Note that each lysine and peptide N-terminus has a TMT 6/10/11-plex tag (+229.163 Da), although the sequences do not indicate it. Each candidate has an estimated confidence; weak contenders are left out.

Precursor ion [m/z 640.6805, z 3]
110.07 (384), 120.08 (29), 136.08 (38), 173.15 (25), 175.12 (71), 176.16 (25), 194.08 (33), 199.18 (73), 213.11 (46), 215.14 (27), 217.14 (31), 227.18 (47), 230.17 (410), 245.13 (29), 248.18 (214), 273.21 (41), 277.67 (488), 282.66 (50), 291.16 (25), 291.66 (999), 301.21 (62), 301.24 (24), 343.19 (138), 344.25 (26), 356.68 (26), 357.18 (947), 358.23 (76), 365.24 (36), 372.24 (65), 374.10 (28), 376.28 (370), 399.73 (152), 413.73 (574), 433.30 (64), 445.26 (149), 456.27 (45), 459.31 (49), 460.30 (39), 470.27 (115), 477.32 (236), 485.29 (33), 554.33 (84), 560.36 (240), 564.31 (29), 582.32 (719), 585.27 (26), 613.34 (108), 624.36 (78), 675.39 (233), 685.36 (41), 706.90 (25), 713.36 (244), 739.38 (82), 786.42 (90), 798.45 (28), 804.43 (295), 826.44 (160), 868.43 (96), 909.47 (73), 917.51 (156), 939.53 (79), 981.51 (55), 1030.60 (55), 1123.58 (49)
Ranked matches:
1. QSHMLLIEDM[Oxidation]TK (confident)
PTMs: oxidation on M10; Elemental formula: C77[13C]8H144N18[15N]2O25S2; Calculated mass: 1919.0262 Da; Precursor mass error: -3.4 ppm; Share of listed intensity explained: 77%; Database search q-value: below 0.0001; Source protein: Titin (TTN, A0A5F5PKC5); Protein positions: 2267-2278; Observed mass: 1919.020 Da; Stretches of unproven order: none
Labelled peaks: y(1) +K = 376.28, y(2) +T = 477.32, y(3) +M[Oxidation] = 624.36, y(4) +D = 739.38, y(5) +E = 868.43, y(6) +I = 981.51, b(1) +Q = 358.23, b(2) +S = 445.26, b(3) +H = 582.32, b(3)^2+ = 291.66, b(4) +M = 713.36, b(4)^2+ = 357.18, b(5) +L = 826.44, b(5)^2+ = 413.73, b(6) +L = 939.53, b(6)^2+ = 470.27, y(2)-18 = 459.31, y(2)-17 = 460.30, y(3)-64 = 560.36, y(4)-64 = 675.39, y(5)-64 = 804.43, y(6)-64 = 917.51, y(7)-64 = 1030.60, b(3)-18 = 564.31, b(3)-18^2+ = 282.66, a(3) = 554.33, a(4) = 685.36, a(5) = 798.45, internal LL-28 = 199.18, internal ML-28 = 217.14, internal LL = 227.18, internal ML = 245.13, imm(H) = 110.07, intact tag = 230.17

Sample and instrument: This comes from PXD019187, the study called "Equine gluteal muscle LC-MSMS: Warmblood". In terms of species, the sample is from Equus caballus. The sample: strain: Warmblood; material: gluteus medius muscle; mixed groups: myofibrillar myopathy and control horses in one TMT10 set; extract: RIPA buffer protein extract, tryptic peptides. The proteins had been digested by trypsin. The measurements were made on Q Exactive HF.